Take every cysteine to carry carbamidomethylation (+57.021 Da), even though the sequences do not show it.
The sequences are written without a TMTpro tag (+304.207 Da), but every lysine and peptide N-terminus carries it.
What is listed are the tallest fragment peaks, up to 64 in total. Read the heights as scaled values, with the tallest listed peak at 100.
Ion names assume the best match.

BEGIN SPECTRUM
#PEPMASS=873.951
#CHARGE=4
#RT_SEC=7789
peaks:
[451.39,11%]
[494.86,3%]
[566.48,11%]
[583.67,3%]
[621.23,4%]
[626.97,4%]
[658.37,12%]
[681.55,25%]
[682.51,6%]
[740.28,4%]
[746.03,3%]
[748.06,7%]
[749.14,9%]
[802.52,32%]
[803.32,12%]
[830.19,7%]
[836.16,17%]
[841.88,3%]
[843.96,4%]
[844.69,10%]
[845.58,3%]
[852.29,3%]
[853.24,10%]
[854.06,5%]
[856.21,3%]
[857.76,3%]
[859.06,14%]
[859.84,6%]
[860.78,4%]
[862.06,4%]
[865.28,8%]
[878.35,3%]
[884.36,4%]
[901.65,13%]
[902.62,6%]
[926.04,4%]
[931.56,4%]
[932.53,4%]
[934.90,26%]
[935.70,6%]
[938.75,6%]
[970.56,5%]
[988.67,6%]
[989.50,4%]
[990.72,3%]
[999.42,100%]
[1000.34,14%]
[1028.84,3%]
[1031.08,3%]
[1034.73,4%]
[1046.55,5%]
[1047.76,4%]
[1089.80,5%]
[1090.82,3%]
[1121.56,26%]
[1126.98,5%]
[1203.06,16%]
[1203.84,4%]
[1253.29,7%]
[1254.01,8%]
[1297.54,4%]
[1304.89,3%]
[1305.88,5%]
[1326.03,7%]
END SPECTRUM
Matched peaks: 566.48 [y2 +DK], 681.55 [y3 +D], 901.65 [y5 +GY], 988.67 [y6 +S], 494.86 [y6++], 1089.80 [y7 +T], 626.97 [y8++ +Y], 749.14 [y10++ +PF], 746.03 [b10++], 802.52 [b11++ +I], 853.24 [b12++ +T], 934.90 [b13++ +Y], 999.42 [b14++ +E], 1121.56 [b16++ +PF], 1203.06 [b17++ +Y], 1253.29 [b18++ +T], 451.39 [y1 or y5++], 844.69 [y4 or b12-NH3++], 682.51 [y3 isotope], 902.62 [y5 isotope], 989.50 [y6 isotope], 1090.82 [y7 isotope]
Best candidate: AIYDIERPDLITYEPFYTSGYDDK
Conf.: very strong, 99%
PTMs: only the fixed ones
Formula: C149[13C]14H240N30[15N]4O50
Explained intensity: 59%
Backbone bonds with an ion: 11 of 23
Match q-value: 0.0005
Protein: Actin-binding LIM protein 1 (ABLIM1, O14639)
Position in protein: 394-417
Species: Homo sapiens
Measured neutral mass: 3491.775 Da
Stretches of unproven order: A1-L10, P15-F16, G20-Y21, D23-K24

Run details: Organism of origin: Homo sapiens. Recorded for this sample: strain: Ramos; material: cells. Proteolysis: trypsin. Fragmentation technique: CID. Fragment m/z values are accurate only to about 0.5.